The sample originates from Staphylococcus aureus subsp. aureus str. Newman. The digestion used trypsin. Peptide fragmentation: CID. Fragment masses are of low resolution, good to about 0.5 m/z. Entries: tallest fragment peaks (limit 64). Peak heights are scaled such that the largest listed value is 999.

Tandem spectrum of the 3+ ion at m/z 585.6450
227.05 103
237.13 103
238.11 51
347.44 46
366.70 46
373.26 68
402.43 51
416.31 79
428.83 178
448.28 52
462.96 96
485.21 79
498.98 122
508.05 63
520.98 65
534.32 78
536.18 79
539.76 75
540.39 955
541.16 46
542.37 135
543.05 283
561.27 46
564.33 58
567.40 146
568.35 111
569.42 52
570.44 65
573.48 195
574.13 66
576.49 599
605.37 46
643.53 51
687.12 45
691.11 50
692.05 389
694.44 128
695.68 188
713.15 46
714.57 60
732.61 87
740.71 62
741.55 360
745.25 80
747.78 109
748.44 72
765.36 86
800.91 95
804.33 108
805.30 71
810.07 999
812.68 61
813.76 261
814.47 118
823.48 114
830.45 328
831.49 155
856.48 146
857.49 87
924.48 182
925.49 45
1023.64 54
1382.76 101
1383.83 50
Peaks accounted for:
b6^2+ 366.70
b3 373.26
b7^2+ 416.31
y4 448.28
y8^2+ 462.96
y14^3+ 540.39
y5-H2O 561.27
y11^2+ 643.53
y12^2+ 692.05
y6 694.44
b6-H2O 714.57
b13^2+ or b6 732.61
y13^2+ 741.55
b14^2+ or y14-H2O^2+ 800.91
y14^2+ 810.07
y7 823.48
y8 924.48
y8 isotope 925.49
y9 1023.64
y12 1382.76
y12 isotope 1383.83
Assignment: K[+8.0142]HVPVYVTEDMVGHK[+8.0142]
Conf.: firm, 99%
Mods: a heavy SILAC label on K1 and a heavy SILAC label on K15 | Share of listed intensity explained: 45% | Cleavages seen: 9 of 14 | Protein match: Small ribosomal subunit protein uS19 (rpsS, A6QJ88) | Location: 56-70 | Observed mass: 1753.913 Da